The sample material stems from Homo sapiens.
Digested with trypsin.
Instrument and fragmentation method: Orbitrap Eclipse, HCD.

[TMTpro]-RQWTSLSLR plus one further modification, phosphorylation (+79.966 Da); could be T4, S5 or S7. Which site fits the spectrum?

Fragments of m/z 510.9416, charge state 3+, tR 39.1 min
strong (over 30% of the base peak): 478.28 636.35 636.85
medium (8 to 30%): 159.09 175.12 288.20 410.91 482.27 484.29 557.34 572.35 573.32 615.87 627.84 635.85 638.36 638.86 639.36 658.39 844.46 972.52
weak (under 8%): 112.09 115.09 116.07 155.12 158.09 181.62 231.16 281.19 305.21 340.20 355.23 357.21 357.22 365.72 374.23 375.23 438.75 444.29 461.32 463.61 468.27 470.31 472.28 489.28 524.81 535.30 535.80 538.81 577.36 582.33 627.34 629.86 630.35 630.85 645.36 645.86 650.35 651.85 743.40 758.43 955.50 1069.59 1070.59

The residue carrying it is S7: [TMTpro]-RQWTSLS[Phospho]LR. Evidence: b5^2+ at 482.27 and b6^2+ at 538.81. Fits S7. Does not fit S5. Modification at S7 explains b4^2+ at 438.75, b5^2+ at 482.27 and b6^2+ at 538.81; modification at T4 does not.

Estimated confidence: confident
Marked peaks: 112.09 (imm R-NH3), 158.09 (y1-NH3), 159.09 (imm W), 175.12 (y1), 231.16 (b1^2+), 288.20 (y2), 305.21 (cleaved tag), 357.22 (y3-H3PO4), 438.75 (b4^2+), 461.32 (b1), 470.31 (y4-H3PO4), 478.28 (parent-H3PO4^3+), 482.27 (b5^2+), 538.81 (b6^2+), 557.34 (y5-H3PO4), 572.35 (b2-NH3), 573.32 (b7-H3PO4^2+), 629.86 (b8-H3PO4^2+), 658.39 (y6-H3PO4), 758.43 (b3-NH3), 844.46 (y7-H3PO4), 972.52 (y8-H3PO4)